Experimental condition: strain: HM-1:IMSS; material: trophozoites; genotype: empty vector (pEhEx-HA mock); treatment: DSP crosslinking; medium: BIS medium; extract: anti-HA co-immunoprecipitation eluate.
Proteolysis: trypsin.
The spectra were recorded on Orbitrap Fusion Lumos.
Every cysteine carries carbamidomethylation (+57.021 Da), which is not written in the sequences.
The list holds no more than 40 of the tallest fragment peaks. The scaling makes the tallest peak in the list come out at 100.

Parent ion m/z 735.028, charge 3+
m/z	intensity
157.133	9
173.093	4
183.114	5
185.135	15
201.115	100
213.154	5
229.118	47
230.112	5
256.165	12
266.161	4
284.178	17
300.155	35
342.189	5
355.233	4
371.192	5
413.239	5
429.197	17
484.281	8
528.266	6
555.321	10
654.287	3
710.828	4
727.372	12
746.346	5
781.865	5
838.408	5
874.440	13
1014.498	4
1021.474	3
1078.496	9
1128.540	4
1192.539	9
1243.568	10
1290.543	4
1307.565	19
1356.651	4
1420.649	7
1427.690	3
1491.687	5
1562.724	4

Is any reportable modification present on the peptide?
Yes, it carries oxidation on M13.

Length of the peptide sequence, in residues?
21 amino acid residues.

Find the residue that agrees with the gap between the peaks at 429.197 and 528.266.
gap=99.069; residue=valine (V); residue mass=99.068

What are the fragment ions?
ion	m/z
b2	229.118
internal LAA	256.165
y2-H2O	266.161
b3	300.155
internal VLAA	355.233
internal AAID	371.192
internal LAEV	413.239
b4	429.197
b5	528.266
y5	555.321
y12(2+)	654.287
y13(2+)	710.828
y7	727.372
y14(2+)	746.346
y15(2+)	781.865
y16(2+)	838.408
y8	874.440
y10-CH4SO	1014.498
y9	1021.474
y10	1078.496
y11-CH4SO	1128.540
y11	1192.539
y12-CH4SO	1243.568
y12-NH3	1290.543
y12	1307.565
y13-CH4SO	1356.651
y13	1420.649
y14-CH4SO	1427.690
y14	1491.687
y15	1562.724

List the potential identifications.
DLAEVLAAIDNGM[+15.9949]FGDASIHK (99%)

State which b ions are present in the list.
b2, b3, b4 and b5.

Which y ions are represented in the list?
y5, y7, y8, y9, y10, y11, y12, y13, y14, y15 and y16.